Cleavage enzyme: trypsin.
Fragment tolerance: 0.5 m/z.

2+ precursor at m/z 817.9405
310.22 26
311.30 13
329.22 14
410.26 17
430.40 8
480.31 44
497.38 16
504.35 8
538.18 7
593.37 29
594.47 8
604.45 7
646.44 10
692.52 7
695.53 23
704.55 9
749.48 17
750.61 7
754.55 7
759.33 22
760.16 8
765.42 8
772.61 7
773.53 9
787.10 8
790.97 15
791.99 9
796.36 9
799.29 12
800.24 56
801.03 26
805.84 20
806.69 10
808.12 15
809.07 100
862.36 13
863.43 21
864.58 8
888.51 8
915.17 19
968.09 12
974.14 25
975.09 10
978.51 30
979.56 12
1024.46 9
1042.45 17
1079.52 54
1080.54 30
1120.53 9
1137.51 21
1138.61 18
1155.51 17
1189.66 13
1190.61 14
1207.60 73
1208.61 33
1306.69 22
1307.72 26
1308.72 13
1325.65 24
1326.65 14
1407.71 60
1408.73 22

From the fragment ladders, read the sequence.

With a charge of 2+, the precursor at m/z 817.9405 amounts to 1633.866 Da as a neutral molecule.

y ladder from the C-terminus, baseline water + proton = 19.018:
y2 310.22: +291.20 = maybe K/Q + Y; order not shown
y4 480.31: +170.09 = maybe A + V, or G + L/I; order not shown
y5 593.37: +113.06 = L/I
y6 692.52: +99.15 = V
y7 749.48: +56.96 = G
y8 863.43: +113.95 = N
y9 978.51: +115.08 = D
y10 1079.52: +101.01 = T
y11 1207.60: +128.08 = K/Q
y12 1306.69: +99.09 = V
y13 1407.71: +101.02 = T
From: last y ion; to: whole peptide (MH+); difference: 227.16 = maybe A + R, or K/Q + V, or L/I + N; order not shown

b ions, from the N-terminus, starting at a proton (1.007):
b? 329.22: +328.21 = unidentified residues
b? 1042.45: +713.23 = unidentified residues
b? 1155.51: +113.06 = L/I
b? 1325.65: +170.14 = maybe A + V, or G + L/I; order not shown
How far from the last b ion to MH+ minus water? 291.21 = maybe K/Q + Y; order not shown

Sequence with mass gaps: <227.16>TV(K/Q)TDNGVL<170.14><291.20>. L = Leu or Ile.

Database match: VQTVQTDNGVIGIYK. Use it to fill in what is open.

227.16 = VQ (calculated 227.127)
170.14 = GI (calculated 170.106)
291.20 = YK (calculated 291.158)
Calculated mass 1633.868 Da; observed 1633.866 Da.

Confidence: very high, 99%
Ion assignments: 310.22 (y2), 329.22 (b3), 410.26 (b4-H2O), 480.31 (y4), 538.18 (b5-H2O), 593.37 (y5), 594.47 (y5 isotope), 604.45 (y11 2+), 692.52 (y6), 704.55 (y13 2+), 749.48 (y7), 750.61 (y7 isotope), 754.55 (b7-H2O), 809.07 (p-H2O 2+), 863.43 (y8), 864.58 (y8 isotope), 978.51 (y9), 979.56 (y9 isotope), 1024.46 (b10-H2O), 1042.45 (b10), 1079.52 (y10), 1080.54 (y10 isotope), 1137.51 (b11-H2O), 1155.51 (b11), 1190.61 (y11-NH3), 1207.60 (y11), 1208.61 (y11 isotope), 1306.69 (y12), 1307.72 (b13-H2O), 1308.72 (b13-H2O isotope), 1325.65 (b13), 1326.65 (b13 isotope), 1407.71 (y13), 1408.73 (y13 isotope)